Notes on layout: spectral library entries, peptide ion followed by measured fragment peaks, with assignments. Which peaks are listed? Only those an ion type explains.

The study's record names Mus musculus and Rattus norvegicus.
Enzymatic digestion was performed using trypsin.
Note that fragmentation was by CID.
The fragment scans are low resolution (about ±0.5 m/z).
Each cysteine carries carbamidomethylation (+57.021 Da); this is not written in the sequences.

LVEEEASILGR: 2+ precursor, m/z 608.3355
185.07 10 a2
213.06 12 b2
232.12 18 y2
342.20 8 b3
345.22 35 y3
458.29 22 y4
459.18 4 y4 isotope
471.27 8 b4
502.37 11 y9^2+
528.33 5 y5-17
545.35 53 y5
551.76 10 y10^2+
582.29 10 b5-18
583.48 4 b5-18 isotope
616.41 44 y6
653.35 6 b6-18
671.33 19 b6
740.33 6 b7-18
745.46 36 y7
746.42 8 y7 isotope
758.42 6 b7
853.42 15 b8-18
871.46 4 b8
874.49 37 y8
966.61 12 b9-18
984.50 14 b9
1003.53 100 y9
Estimated confidence: 0.99